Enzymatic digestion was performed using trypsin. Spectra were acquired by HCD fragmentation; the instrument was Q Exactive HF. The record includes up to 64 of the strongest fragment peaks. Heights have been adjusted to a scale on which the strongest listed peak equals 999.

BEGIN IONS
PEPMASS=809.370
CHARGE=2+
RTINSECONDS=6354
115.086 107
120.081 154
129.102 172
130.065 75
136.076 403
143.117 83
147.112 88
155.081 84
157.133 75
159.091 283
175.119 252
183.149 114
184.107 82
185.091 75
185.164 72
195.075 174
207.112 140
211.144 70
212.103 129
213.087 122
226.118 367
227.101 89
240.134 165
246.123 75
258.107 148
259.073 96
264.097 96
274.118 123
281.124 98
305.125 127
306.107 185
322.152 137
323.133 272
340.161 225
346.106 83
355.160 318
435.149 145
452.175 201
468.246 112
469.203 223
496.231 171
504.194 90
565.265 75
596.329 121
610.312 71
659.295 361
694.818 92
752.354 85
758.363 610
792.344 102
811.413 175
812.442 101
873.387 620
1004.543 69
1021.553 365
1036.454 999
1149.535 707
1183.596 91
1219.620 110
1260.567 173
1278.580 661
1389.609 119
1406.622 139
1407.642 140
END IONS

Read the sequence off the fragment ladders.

From precursor m/z 809.370 and charge 2+, the neutral mass comes to 1616.725 Da.

y ladder from the C-terminus, baseline water + proton = 19.018:
y1 175.119: +156.101 = R
y 496.231: +321.112 = an unread stretch
y 659.295: +163.064 = Y
y 758.363: +99.068 = V
y 873.387: +115.024 = D
y 1036.454: +163.067 = Y
y 1149.535: +113.081 = L/I
y 1278.580: +129.045 = E
MH+ minus the last y ion: 339.15 = an unread stretch

With a proton (1.007) as the starting point, the b ladder from the N-terminus reads:
b2 212.103: +211.096 = a gap consistent with N + P
b3 340.161: +128.058 = Q
b4 469.203: +129.042 = E

That gives (211.096 Da)QELYDVY(321.112 Da)R; these steps do not settle the rest. Mass does not tell L from I, so L stands for either.

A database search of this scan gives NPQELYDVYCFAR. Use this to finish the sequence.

NP weighs 211.096, for the gap of 211.096.
CFA weighs 321.115, for the gap of 321.112.
Peptide mass: 1616.729 Da (calculated).

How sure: 0.99
Marked peaks: 175.12: y1, 496.23: y4, 659.30: y5, 758.36: y6, 873.39: y7, 1036.45: y8, 1149.54: y9, 1278.58: y10, 752.35: y12++, 212.10: b2, 340.16: b3, 469.20: b4, 1260.57: y10-H2O, 1389.61: y11-NH3, 694.82: y11-H2O++, 195.08: b2-NH3, 322.15: b3-H2O, 323.13: b3-NH3, 452.18: b4-NH3, 565.27: b5-NH3, 184.11: a2, 226.12: internal PQ, 258.11: internal QE, 355.16: internal PQE, 468.25: internal PQEL, 120.08: F immonium, 136.08: Y immonium